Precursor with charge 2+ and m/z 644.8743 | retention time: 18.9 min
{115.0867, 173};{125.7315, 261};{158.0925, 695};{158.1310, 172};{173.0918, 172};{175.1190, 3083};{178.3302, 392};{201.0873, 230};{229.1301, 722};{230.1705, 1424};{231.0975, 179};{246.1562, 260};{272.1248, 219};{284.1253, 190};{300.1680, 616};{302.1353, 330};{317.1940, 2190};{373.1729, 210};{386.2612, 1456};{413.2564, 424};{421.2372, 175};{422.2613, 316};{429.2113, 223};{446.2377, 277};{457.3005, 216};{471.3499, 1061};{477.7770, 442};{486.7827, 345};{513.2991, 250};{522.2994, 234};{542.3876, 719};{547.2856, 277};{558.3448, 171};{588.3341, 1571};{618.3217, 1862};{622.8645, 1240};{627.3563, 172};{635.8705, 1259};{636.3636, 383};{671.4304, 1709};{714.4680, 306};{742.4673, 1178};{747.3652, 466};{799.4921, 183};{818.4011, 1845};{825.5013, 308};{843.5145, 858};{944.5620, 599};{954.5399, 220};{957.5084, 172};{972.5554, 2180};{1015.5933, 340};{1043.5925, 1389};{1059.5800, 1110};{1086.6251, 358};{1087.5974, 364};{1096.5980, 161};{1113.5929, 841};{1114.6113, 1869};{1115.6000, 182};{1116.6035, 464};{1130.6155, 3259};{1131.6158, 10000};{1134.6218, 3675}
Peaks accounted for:
y1: 175.12
y2: 246.16
y3: 317.19
y4: 446.24
y5: 547.29
y6: 618.32
y7: 747.37
y8: 818.40
y9++: 588.33
b2: 471.35
b3: 542.39
b4: 671.43
b5: 742.47
b6: 843.51
b6++: 422.26
b7: 972.56
b7++: 486.78
b8: 1043.59
b8++: 522.30
y1-NH3: 158.09
y2-NH3: 229.13
y3-NH3: 300.17
y4-NH3: 429.21
b6-H2O: 825.50
b6-H2O++: 413.26
b7-H2O: 954.54
b7-H2O++: 477.78
b8-H2O++: 513.30
a5: 714.47
a7: 944.56
a8: 1015.59
p-H2O++: 635.87
p-NH3++: 636.36
int(AT): 173.09
int(AE): 201.09
int(TE): 231.10
int(AEA): 272.12
int(EAT-H2O): 284.13
int(EAT): 302.14
int(AEAT): 373.17
int(K[TMT6plex]AE): 558.34
tag ion: 230.17
Plausible peptides:
1) LK[TMT6plex]AEATEAAR 0.99
Elemental formula: C52[13C]4H98N15[15N]O18 | Matched intensity: 54% | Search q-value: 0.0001 | Protein: Plectin (PLEC, Q15149) | Taxon: Homo sapiens | Measured neutral mass: 1287.734 Da | Residues the ladder does not order: none

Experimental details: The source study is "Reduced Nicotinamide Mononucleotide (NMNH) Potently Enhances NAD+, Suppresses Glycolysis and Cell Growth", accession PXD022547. Sample: Homo sapiens. Recorded for this sample: material: cultured cells. The digestion used trypsin. The measurements used Orbitrap Fusion Lumos as the mass spectrometer and HCD for fragmentation.